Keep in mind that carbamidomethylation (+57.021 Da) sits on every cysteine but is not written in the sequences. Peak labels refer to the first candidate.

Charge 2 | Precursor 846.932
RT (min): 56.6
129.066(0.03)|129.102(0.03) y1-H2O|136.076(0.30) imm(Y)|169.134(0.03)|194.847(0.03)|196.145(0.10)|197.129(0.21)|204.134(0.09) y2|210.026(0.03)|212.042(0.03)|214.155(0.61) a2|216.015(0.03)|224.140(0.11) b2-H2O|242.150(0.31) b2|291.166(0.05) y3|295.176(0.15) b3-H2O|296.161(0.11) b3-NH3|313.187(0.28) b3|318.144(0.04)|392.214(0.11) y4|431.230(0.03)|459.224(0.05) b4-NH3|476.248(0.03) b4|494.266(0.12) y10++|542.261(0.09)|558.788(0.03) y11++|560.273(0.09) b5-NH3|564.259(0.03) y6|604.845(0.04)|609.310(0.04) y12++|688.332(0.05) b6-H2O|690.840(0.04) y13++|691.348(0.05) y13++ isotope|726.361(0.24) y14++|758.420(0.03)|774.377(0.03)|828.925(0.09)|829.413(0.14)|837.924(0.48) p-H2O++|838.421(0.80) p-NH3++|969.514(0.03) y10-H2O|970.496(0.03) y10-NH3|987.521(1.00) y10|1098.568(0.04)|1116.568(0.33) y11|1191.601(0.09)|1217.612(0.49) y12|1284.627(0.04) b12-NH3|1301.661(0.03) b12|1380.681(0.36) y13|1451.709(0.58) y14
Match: QIAYTEPAVRGDTSGK (0.99)
Modifications: none; Formula: C72H117N21O26; Monoisotopic mass: 1691.8479 Da; Protein match: Elongation factor P (efp, Q9HZZ2); Organism: Pseudomonas aeruginosa; Observed mass: 1691.849 Da

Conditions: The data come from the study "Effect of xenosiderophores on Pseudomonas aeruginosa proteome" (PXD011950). The specimen is from Pseudomonas aeruginosa PAO1. Recorded for this sample: strain: PAO1; material: cell lysate; medium: iron-starvation medium. Enzymatic digestion was performed using trypsin. Instrument used: Q Exactive.